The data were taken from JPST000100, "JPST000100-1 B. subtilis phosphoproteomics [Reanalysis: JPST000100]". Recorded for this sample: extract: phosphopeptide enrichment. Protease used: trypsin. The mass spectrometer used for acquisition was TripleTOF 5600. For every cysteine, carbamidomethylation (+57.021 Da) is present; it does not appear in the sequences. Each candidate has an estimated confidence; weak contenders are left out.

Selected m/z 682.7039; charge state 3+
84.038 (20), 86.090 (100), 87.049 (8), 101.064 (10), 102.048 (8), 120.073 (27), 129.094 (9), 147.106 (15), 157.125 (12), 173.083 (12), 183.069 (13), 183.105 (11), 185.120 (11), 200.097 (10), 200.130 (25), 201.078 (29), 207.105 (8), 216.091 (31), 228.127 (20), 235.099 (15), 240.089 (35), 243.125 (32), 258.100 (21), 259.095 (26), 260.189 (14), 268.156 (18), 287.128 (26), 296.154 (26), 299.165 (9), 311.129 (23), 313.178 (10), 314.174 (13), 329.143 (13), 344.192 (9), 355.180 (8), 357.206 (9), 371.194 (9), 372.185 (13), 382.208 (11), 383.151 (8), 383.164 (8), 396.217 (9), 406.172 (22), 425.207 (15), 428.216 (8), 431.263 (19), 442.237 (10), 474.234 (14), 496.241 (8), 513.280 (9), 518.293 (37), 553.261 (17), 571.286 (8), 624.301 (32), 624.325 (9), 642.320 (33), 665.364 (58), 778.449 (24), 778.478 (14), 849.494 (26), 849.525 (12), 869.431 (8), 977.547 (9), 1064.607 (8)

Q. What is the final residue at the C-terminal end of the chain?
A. The residue is lysine (K).

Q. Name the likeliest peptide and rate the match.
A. EALEQAINISQALFSGNIK - firm, 99%

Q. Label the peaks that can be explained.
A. y_4 at 431.263; y_5 at 518.293; y_6 at 665.364; y_7 at 778.449; y_8 at 849.494; y_9 at 977.547; b_3 at 314.174; b_6 at 642.320; b_8 at 869.431; y_3-NH3 at 357.206; b_4-H2O at 425.207; b_5-H2O at 553.261; b_6-H2O at 624.301; internal LEQ at 371.194; internal FSGN at 406.172